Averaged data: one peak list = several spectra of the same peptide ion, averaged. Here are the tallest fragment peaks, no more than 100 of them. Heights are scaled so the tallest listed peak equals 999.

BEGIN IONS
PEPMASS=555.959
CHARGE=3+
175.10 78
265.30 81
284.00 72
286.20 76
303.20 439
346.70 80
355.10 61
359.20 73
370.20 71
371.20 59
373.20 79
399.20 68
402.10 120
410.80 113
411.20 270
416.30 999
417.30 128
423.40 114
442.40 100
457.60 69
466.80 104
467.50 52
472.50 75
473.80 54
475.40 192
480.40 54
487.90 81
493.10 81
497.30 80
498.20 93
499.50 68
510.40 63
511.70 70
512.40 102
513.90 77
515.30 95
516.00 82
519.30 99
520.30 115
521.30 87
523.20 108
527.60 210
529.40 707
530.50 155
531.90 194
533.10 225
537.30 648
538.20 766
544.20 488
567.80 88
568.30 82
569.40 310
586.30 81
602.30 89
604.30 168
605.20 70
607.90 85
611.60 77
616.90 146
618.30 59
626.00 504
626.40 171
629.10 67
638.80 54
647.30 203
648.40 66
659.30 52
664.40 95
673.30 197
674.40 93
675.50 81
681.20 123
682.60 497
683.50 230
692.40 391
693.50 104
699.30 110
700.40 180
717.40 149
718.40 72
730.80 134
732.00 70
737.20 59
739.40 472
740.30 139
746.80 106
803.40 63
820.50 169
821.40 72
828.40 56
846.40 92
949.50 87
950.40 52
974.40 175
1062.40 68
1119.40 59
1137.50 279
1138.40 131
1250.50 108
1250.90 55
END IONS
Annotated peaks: 175.10 y1 | 303.20 y2 | 416.30 y3 | 529.40 y4 | 265.30 y4++ | 692.40 y5 | 346.70 y5++ | 820.50 y6 | 410.80 y6++ | 949.50 y7 | 475.40 y7++ | 531.90 y8++ | 567.80 y9++ | 647.30 y10++ | 739.40 y12++ | 373.20 b4 | 604.30 b6 | 717.40 b7 | 359.20 b7++ | 846.40 b8 | 974.40 b9 | 487.90 b9++ | 1137.50 b10 | 569.40 b10++ | 1250.50 b11 | 626.00 b11++ | 682.60 b12++ | 286.20 y2-NH3 | 515.30 b5-H2O | 586.30 b6-H2O | 828.40 b8-H2O | 616.90 b11-H2O++ | 417.30 y3 iso1 | 530.50 y4 iso1 | 605.20 b6 iso1 | 693.50 y5 iso1 | 718.40 b7 iso1 | 821.40 y6 iso1 | 950.40 y7 iso1 | 1138.40 b10 iso1
Top candidate: STIAC[+57.0215]ALEQYLLQR
Confidence in the match: 99%
Monoisotopic mass: 1664.8556 Da; Intensity explained: 52%; Protein match: Adenylyl-sulfate kinase (met14, Q9P7G9); Protein positions: 39-52; Organism: Schizosaccharomyces pombe

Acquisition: Derived from Schizosaccharomyces pombe. Fragmentation technique: CID. The fragment scans are low resolution (about ±0.5 m/z).